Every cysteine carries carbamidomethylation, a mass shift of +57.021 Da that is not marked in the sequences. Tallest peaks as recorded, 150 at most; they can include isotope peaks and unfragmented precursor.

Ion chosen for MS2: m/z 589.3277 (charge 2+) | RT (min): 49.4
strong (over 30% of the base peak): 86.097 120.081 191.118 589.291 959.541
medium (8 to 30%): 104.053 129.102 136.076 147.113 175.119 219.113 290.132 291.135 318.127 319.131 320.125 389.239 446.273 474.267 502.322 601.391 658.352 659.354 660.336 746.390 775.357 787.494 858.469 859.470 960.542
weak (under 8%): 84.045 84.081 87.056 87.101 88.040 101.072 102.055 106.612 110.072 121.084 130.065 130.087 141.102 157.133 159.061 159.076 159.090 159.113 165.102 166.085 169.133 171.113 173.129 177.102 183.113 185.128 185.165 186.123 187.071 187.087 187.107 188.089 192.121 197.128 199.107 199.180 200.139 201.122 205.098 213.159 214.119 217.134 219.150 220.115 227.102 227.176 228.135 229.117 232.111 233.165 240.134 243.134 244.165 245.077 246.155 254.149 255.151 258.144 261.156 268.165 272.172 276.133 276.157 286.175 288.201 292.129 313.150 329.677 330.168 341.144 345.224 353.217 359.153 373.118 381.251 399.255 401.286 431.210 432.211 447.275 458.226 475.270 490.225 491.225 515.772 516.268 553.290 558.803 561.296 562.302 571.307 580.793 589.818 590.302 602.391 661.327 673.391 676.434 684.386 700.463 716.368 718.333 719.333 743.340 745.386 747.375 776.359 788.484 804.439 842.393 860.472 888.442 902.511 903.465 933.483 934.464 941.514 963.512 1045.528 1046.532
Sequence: AFGDSVVLLEK (0.99)
Modifications: none; Theoretical neutral mass: 1176.6390 Da; Explained intensity: 46%; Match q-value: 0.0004; Species: Psylliodes chrysocephalus; Observed mass: 1176.641 Da; Order taken from the database: A1-F2
Fragment assignments:
| m/z | ion |
|---|---|
| 191.118 | a2 |
| 120.081 | imm(F) |
| 959.541 | y9 |
| 86.097 | imm(L/I) |
| 219.113 | b2 |
| 960.542 | y9 isotope |
| 389.239 | y3 |
| 601.391 | y5 |
| 502.322 | y4 |
| 129.102 | y1-H2O |
| 147.113 | y1 |
| 320.125 | int. FGD |
| 787.494 | y7 |
| 902.511 | b9 |
| 192.121 | a2 isotope |
| 276.133 | b3 |
| 102.055 | imm(E) |
| 199.180 | int. LL-CO |
| 258.144 | y2-H2O |
| 227.176 | int. LL |
| 84.045 | imm(E-H2O) |
| 205.098 | int. FG |
| 121.084 | imm(F) isotope |
| 700.463 | y6 |
| 84.081 | imm(K-NH3) |
| 276.157 | y2 |
| 159.113 | int. SV-CO |
| 243.134 | int. LE |
| 87.101 | imm(L/I) isotope |
| 220.115 | b2 isotope |
| 130.087 | y1-NH3 |
| 187.107 | int. SV |
| 213.159 | int. VL |
| 359.153 | int. GDSV |
| 286.175 | int. SVV |
| 177.102 | int. FG-CO |
| 185.165 | int. VL-CO |
| 88.040 | imm(D) |
| 602.391 | y5 isotope |
| 268.165 | int. SVV-H2O |

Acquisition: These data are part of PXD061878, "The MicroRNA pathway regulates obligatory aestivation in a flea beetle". The sample derives from Psylliodes chrysocephalus. Protease for the digest: trypsin. Instrument: Q Exactive, HCD.